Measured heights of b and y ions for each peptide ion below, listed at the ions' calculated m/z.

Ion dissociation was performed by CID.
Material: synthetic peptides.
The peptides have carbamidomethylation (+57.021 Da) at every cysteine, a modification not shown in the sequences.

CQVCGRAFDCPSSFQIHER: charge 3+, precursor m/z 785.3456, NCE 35
289.096 11 b(2)
341.685 7 y(5) 2+
388.165 22 b(3)
415.219 11 y(6) 2+
416.681 4 b(7) 2+
441.220 30 y(3)
458.735 11 y(7) 2+
490.215 15 b(8) 2+
502.251 15 y(8) 2+
547.729 22 b(9) 2+
548.196 22 b(4)
550.778 41 y(9) 2+
554.305 26 y(4)
605.217 15 b(5)
627.744 19 b(10) 2+
630.793 81 y(10) 2+
676.271 44 b(11) 2+
682.363 26 y(5)
688.307 19 y(11) 2+
719.787 19 b(12) 2+
761.318 15 b(6)
763.303 41 b(13) 2+
797.359 7 y(13) 2+
829.432 22 y(6)
832.355 7 b(7)
836.837 7 b(14) 2+
875.410 7 y(14) 2+
900.866 11 b(15) 2+
903.921 41 y(15) 2+
916.464 22 y(7)
957.408 15 b(16) 2+
979.424 15 b(8)
983.936 93 y(16) 2+
1003.496 26 y(8)
1025.938 7 b(17) 2+
1033.470 100 y(17) 2+
1090.459 26 b(18) 2+
1094.451 67 b(9)
1097.500 11 y(18) 2+
1100.548 52 y(9)
1254.481 30 b(10)
1260.579 22 y(10)

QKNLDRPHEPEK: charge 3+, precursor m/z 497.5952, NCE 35
147.113 4 y(1)
257.161 2 b(2)
276.155 2 y(2)
300.161 2 b(5) 2+
368.685 2 y(6) 2+
371.204 1 b(3)
373.208 28 y(3)
378.212 9 b(6) 2+
426.738 2 b(7) 2+
446.735 11 y(7) 2+
484.288 7 b(4)
502.251 1 y(4)
504.249 2 y(8) 2+
559.789 45 b(9) 2+
560.791 8 y(9) 2+
599.315 8 b(5)
608.315 11 b(10) 2+
617.812 43 y(10) 2+
639.310 5 y(5)
672.836 100 b(11) 2+
681.860 94 y(11) 2+
736.362 7 y(6)
755.416 35 b(6)
892.464 1 y(7)

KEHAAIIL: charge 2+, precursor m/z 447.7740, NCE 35
132.102 2 y(1)
245.186 12 y(2)
325.685 8 b(6) 2+
358.270 1 y(3)
382.227 100 b(7) 2+
395.204 2 b(3)
429.307 2 y(4)
466.241 2 b(4)
537.278 5 b(5)
650.362 29 b(6)
763.446 14 b(7)

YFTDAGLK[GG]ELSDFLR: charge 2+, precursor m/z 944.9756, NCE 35
288.203 3 y(2)
311.139 7 b(2)
412.187 9 b(3)
435.271 38 y(3)
440.232 3 y(7) 2+
505.751 2 b(8) 2+
527.214 9 b(4)
550.298 30 y(4)
561.301 6 y(8) 2+
570.272 7 b(9) 2+
598.251 9 b(5)
617.843 4 y(9) 2+
626.814 3 b(10) 2+
637.330 85 y(5)
646.354 10 y(10) 2+
655.272 11 b(6)
670.330 1 b(11) 2+
681.872 26 y(11) 2+
727.844 2 b(12) 2+
739.386 18 y(12) 2+
750.414 58 y(6)
768.356 19 b(7)
789.910 79 y(13) 2+
801.378 5 b(13) 2+
857.920 2 b(14) 2+
863.444 9 y(14) 2+
879.457 100 y(7)
1010.494 30 b(8)
1121.595 93 y(8)
1139.537 16 b(9)
1234.679 23 y(9)
1252.621 28 b(10)
1291.700 70 y(10)
1339.653 14 b(11)
1362.738 35 y(11)
1454.680 14 b(12)
1477.765 10 y(12)
1578.812 8 y(13)
1601.748 6 b(13)
1714.832 16 b(14)

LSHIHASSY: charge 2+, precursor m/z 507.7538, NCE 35
182.081 22 y(1)
201.123 3 b(2)
269.113 26 y(2)
282.624 1 y(5) 2+
294.666 3 b(5) 2+
330.185 3 b(6) 2+
338.182 11 b(3)
339.166 2 y(6) 2+
356.145 7 y(3)
373.701 11 b(7) 2+
407.696 100 y(7) 2+
417.217 52 b(8) 2+
427.182 8 y(4)
451.266 29 b(4)
564.241 11 y(5)
588.325 16 b(5)
659.362 20 b(6)
677.325 11 y(6)
746.394 22 b(7)
814.384 16 y(7)
833.426 11 b(8)
901.416 3 y(8)

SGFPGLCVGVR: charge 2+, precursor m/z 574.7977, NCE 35
175.119 1 y(1)
292.129 4 b(3)
331.209 3 y(3)
389.182 1 b(4)
429.237 100 y(8) 2+
502.771 11 y(9) 2+
559.287 4 b(6)
590.308 5 y(5)
703.392 1 y(6)
719.318 1 b(7)
760.413 3 y(7)
818.387 2 b(8)
857.466 22 y(8)
974.476 1 b(10)

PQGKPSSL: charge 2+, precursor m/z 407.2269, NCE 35
132.102 2 y(1)
219.134 5 y(2)
226.119 40 b(2)
254.648 2 b(5) 2+
283.140 4 b(3)
298.164 2 b(6) 2+
306.166 2 y(3)
341.680 7 b(7) 2+
358.701 8 y(7) 2+
531.314 2 y(5)
588.335 100 y(6)
595.320 4 b(6)
682.352 3 b(7)
716.394 18 y(7)

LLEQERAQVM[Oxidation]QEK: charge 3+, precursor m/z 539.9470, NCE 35
227.175 6 b(2)
356.218 1 b(3)
385.214 1 b(6) 2+
484.277 2 b(4)
503.261 3 y(8) 2+
551.249 1 y(4)
567.782 5 y(9) 2+
631.812 16 y(10) 2+
650.318 2 y(5)
696.333 100 y(11) 2+
752.875 9 y(12) 2+

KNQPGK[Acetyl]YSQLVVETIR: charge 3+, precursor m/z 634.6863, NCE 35
243.145 2 b(2)
288.203 7 y(2)
309.184 2 y(5) 2+
348.195 3 b(6) 2+
358.719 3 y(6) 2+
371.204 13 b(3)
389.251 14 y(3)
415.261 5 y(7) 2+
429.727 3 b(7) 2+
473.243 8 b(8) 2+
479.290 4 y(8) 2+
518.293 40 y(4)
522.806 4 y(9) 2+
537.272 22 b(9) 2+
593.814 96 b(10) 2+
604.338 7 y(10) 2+
617.362 100 y(5)
643.349 22 b(11) 2+
689.390 1 y(11) 2+
692.883 41 b(12) 2+
695.383 13 b(6)
716.430 70 y(6)
717.901 2 y(12) 2+
757.404 28 b(13) 2+
766.428 34 y(13) 2+
807.928 18 b(14) 2+
829.514 35 y(7)
830.457 10 y(14) 2+
858.447 9 b(7)
864.470 6 b(15) 2+
887.478 2 y(15) 2+
945.479 6 b(8)
957.573 9 y(8)
1044.605 4 y(9)
1073.537 5 b(9)
1186.621 3 b(10)
1207.668 3 y(10)

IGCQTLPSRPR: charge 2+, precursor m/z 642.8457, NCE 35
272.172 22 y(2)
306.682 6 y(5) 2+
331.143 13 b(3)
363.224 4 y(6) 2+
413.748 5 y(7) 2+
428.273 13 y(3)
459.202 8 b(4)
477.778 19 y(8) 2+
507.263 4 b(9) 2+
515.305 49 y(4)
555.790 8 b(10) 2+
557.793 19 y(9) 2+
560.250 17 b(5)
586.304 28 y(10) 2+
612.358 100 y(5)
673.334 8 b(6)
725.442 15 y(6)
770.387 19 b(7)
826.489 17 y(7)
857.419 3 b(8)
954.548 4 y(8)
1013.520 36 b(9)
1110.572 9 b(10)

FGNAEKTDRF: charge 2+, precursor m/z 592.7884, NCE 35
205.097 4 b(2)
319.140 14 b(3)
322.187 31 y(2)
324.161 2 b(6) 2+
374.685 2 b(7) 2+
390.177 10 b(4)
433.722 6 y(7) 2+
437.214 12 y(3)
490.743 37 y(8) 2+
510.249 67 b(9) 2+
519.220 100 b(5)
538.262 43 y(4)
647.315 6 b(6)
666.357 43 y(5)
748.362 4 b(7)
795.400 31 y(6)
863.389 22 b(8)
866.437 18 y(7)
980.480 4 y(8)
1019.490 4 b(9)

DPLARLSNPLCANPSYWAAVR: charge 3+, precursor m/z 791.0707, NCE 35
274.187 2 y(2)
326.171 2 b(3)
345.224 3 y(3)
377.216 1 b(7) 2+
383.206 1 y(6) 2+
397.208 2 b(4)
416.262 8 y(4)
434.238 2 b(8) 2+
475.248 30 y(8) 2+
482.764 8 b(9) 2+
532.270 8 y(9) 2+
539.306 14 b(10) 2+
553.309 5 b(5)
567.788 1 y(10) 2+
602.341 16 y(5)
619.322 22 b(11) 2+
647.803 6 y(11) 2+
654.840 28 b(12) 2+
666.393 3 b(6)
704.346 17 y(12) 2+
711.862 87 b(13) 2+
752.872 36 y(13) 2+
753.425 33 b(7)
760.388 9 b(14) 2+
765.404 14 y(6)
803.904 4 b(15) 2+
809.893 9 y(14) 2+
852.436 7 y(7)
853.409 7 y(15) 2+
867.468 42 b(8)
885.436 9 b(16) 2+
909.951 4 y(16) 2+
949.489 100 y(8)
964.521 3 b(9)
978.475 9 b(17) 2+
988.002 5 y(17) 2+
1013.994 7 b(18) 2+
1023.521 3 y(18) 2+
1049.512 10 b(19) 2+
1063.532 16 y(9)
1077.605 7 b(10)
1080.063 5 y(19) 2+
1099.047 25 b(20) 2+
1128.589 1 y(20) 2+
1134.569 10 y(10)
1237.636 1 b(11)
1294.600 12 y(11)
1308.673 4 b(12)
1407.684 1 y(12)
1422.716 7 b(13)

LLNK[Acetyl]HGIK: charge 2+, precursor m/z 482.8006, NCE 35
147.113 7 y(1)
227.175 10 b(2)
227.642 2 y(4) 2+
256.166 2 b(4) 2+
260.197 7 y(2)
312.695 4 y(5) 2+
317.218 14 y(3)
341.218 6 b(3)
353.206 3 b(6) 2+
369.716 28 y(6) 2+
409.748 7 b(7) 2+
426.259 100 y(7) 2+
454.277 39 y(4)
511.324 4 b(4)
624.383 17 y(5)
648.383 12 b(5)
705.404 9 b(6)
738.426 60 y(6)
818.488 29 b(7)
851.510 7 y(7)

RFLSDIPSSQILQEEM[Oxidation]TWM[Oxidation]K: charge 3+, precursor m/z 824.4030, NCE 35
252.650 3 b(4) 2+
294.148 14 y(2)
364.659 1 y(5) 2+
415.232 3 b(7) 2+
417.261 7 b(3)
429.180 3 y(6) 2+
458.748 2 b(8) 2+
480.228 37 y(3)
493.702 7 y(7) 2+
502.264 2 b(9) 2+
504.293 2 b(4)
557.731 18 y(8) 2+
566.293 17 b(10) 2+
581.275 40 y(4)
614.273 28 y(9) 2+
619.320 14 b(5)
622.835 78 b(11) 2+
670.815 14 y(10) 2+
679.377 41 b(12) 2+
728.311 30 y(5)
732.404 95 b(6)
734.844 15 y(11) 2+
743.407 43 b(13) 2+
778.360 16 y(12) 2+
807.928 46 b(14) 2+
829.457 2 b(7)
857.353 49 y(6)
870.403 38 y(14) 2+
872.449 41 b(15) 2+
916.489 8 b(8)
926.945 7 y(15) 2+
945.967 54 b(16) 2+
984.458 1 y(16) 2+
986.396 60 y(7)
996.491 56 b(17) 2+
1003.521 5 b(9)
1084.516 3 y(18) 2+
1089.530 39 b(18) 2+
1114.454 43 y(8)
1131.579 22 b(10)
1158.050 2 y(19) 2+
1163.048 100 b(19) 2+
1227.538 35 y(9)
1244.663 29 b(11)
1340.622 5 y(10)
1357.747 13 b(12)
1468.681 1 y(11)
1485.806 4 b(13)